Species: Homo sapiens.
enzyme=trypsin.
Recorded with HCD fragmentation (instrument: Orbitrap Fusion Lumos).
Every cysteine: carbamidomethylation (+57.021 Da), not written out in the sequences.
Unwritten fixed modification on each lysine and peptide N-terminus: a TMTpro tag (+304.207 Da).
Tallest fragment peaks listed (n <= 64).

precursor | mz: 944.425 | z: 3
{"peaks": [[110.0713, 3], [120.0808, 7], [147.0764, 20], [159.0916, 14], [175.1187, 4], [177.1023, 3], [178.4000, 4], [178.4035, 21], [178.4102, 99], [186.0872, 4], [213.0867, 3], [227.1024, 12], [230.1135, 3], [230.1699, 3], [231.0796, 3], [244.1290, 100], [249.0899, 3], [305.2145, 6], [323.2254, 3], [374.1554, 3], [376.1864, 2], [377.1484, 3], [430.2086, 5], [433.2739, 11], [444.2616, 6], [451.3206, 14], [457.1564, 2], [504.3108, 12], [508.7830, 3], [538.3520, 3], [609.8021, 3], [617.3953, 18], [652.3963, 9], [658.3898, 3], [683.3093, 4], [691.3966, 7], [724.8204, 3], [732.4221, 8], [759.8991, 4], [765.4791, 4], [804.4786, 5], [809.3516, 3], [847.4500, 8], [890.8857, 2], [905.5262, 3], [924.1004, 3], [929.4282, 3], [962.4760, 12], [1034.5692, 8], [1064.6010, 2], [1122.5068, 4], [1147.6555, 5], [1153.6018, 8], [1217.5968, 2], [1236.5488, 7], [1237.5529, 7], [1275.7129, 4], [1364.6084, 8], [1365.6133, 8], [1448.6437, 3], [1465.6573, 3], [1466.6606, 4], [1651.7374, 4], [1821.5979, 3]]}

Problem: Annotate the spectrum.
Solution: 120.0808: imm F | 147.0764: y1 | 159.0916: imm W | 186.0872: int GQ | 227.1024: y2-17 | 230.1135: int QT | 231.0796: int M(+15.99)T-18 | 244.1290: y2 | 249.0899: int M(+15.99)T | 305.2145: whole tag | 376.1864: int FLD | 377.1484: int QM(+15.99)T | 430.2086: y3 | 433.2739: b1 | 504.3108: b2 | 617.3953: b3 | 732.4221: b4 | 847.4500: b5 | 962.4760: b6 | 1122.5068: b7 | 1236.5488: b8 | 1237.5529: b8 M+1 | 1364.6084: b9 | 1365.6133: b9 M+1 | 1465.6573: b10 | 1466.6606: b10 M+1

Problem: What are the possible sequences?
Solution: QAIDDDCNQTGQM(+15.99)TAGFLDWPQ [98%]

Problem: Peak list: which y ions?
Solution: y1, y2 and y3.